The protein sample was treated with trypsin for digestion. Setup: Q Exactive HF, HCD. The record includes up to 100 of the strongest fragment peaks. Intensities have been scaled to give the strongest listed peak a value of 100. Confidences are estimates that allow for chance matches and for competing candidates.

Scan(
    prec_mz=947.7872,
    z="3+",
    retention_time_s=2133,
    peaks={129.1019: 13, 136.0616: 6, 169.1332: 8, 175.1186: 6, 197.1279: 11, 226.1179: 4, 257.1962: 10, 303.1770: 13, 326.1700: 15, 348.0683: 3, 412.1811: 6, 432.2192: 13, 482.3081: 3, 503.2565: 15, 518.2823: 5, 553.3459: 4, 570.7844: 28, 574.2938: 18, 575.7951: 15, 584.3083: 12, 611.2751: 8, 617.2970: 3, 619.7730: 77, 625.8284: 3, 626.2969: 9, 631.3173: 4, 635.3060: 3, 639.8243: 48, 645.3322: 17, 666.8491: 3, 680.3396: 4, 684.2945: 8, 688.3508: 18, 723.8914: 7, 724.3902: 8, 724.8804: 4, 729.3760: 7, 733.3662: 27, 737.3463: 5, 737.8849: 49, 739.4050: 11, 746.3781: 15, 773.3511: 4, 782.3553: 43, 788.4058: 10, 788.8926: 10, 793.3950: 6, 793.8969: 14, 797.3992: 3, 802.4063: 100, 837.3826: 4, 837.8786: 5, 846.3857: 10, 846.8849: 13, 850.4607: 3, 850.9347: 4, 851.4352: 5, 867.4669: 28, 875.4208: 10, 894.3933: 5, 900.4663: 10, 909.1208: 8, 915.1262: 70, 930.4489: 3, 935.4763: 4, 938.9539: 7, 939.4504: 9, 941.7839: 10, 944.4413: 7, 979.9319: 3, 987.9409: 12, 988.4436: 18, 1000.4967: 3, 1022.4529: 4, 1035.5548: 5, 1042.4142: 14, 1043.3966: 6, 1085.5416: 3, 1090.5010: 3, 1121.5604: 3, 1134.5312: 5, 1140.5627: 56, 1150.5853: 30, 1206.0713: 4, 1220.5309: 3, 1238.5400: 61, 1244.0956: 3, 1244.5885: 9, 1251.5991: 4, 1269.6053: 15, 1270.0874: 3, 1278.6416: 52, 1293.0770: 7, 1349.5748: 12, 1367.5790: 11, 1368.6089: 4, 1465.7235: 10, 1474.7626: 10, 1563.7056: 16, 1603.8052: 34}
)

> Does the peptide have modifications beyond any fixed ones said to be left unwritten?
Yes, it has phosphorylation on S18.

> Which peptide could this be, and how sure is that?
{"KKPQAGEQPADQPVEPVS[+79.9663]ETAAAEQR": "almost certain, 99%"}

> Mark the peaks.
129.1019 (b2²⁺); 169.1332 (internal PV-CO); 175.1186 (y1); 197.1279 (internal PV); 226.1179 (internal PQ); 257.1962 (b2); 303.1770 (y2); 326.1700 (internal PVE); 412.1811 (internal GEQP); 432.2192 (y3); 482.3081 (b4); 503.2565 (y4); 518.2823 (b10²⁺); 553.3459 (b5); 570.7844 (y11-H3PO4²⁺); 574.2938 (y5); 575.7951 (b11²⁺); 611.2751 (internal PQAGEQ); 619.7730 (y11²⁺); 631.3173 (b12-NH3²⁺); 635.3060 (y12-H3PO4²⁺); 639.8243 (b12²⁺); 645.3322 (y6); 684.2945 (y12²⁺); 688.3508 (b13²⁺); 729.3760 (b14-NH3²⁺); 733.3662 (y14-H3PO4²⁺); 737.8849 (b14²⁺); 739.4050 (b7); 746.3781 (y7); 773.3511 (y14-H2O²⁺); 782.3553 (y14²⁺); 793.3950 (b15-H2O²⁺); 793.8969 (b15-NH3²⁺); 797.3992 (y15-H3PO4²⁺); 802.4063 (b15²⁺); 837.3826 (y15-H2O²⁺); 837.8786 (y15-NH3²⁺); 846.3857 (y15²⁺); 846.8849 (y15²⁺ M+1); 850.9347 (b16²⁺); 851.4352 (b16²⁺ M+1); 867.4669 (b8); 875.4208 (y8); 900.4663 (b17²⁺); 915.1262 (prec-H3PO4³⁺); 938.9539 (y18-H3PO4²⁺); 939.4504 (y18-H3PO4²⁺ M+1); 941.7839 (prec-H2O³⁺); 944.4413 (y9-H3PO4); 987.9409 (y18²⁺); 988.4436 (y18²⁺ M+1); 1035.5548 (b10); 1042.4142 (y9); 1085.5416 (b21-H3PO4²⁺); 1090.5010 (b20-NH3²⁺); 1134.5312 (b21²⁺); 1140.5627 (y11-H3PO4); 1150.5853 (b11); 1220.5309 (y11-H2O); 1238.5400 (y11); 1244.0956 (y24-H3PO4²⁺); 1244.5885 (y24-H3PO4²⁺ M+1); 1269.6053 (y12-H3PO4); 1270.0874 (b24²⁺); 1278.6416 (b12); 1293.0770 (y24²⁺); 1349.5748 (y12-H2O); 1367.5790 (y12); 1465.7235 (y14-H3PO4); 1474.7626 (b14); 1563.7056 (y14); 1603.8052 (b15)

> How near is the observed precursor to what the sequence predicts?
The mass error is +2.0 ppm, as the calculated m/z is 947.7853.

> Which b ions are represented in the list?
b2, b4, b5, b7, b8, b10, b11, b12, b13, b14, b15, b16, b17, b21 and b24.

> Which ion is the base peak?
The peak at m/z 802.4063 is assigned to b15²⁺, which represents the first 15 residues (KKPQAGEQPADQPVE), charge 2+.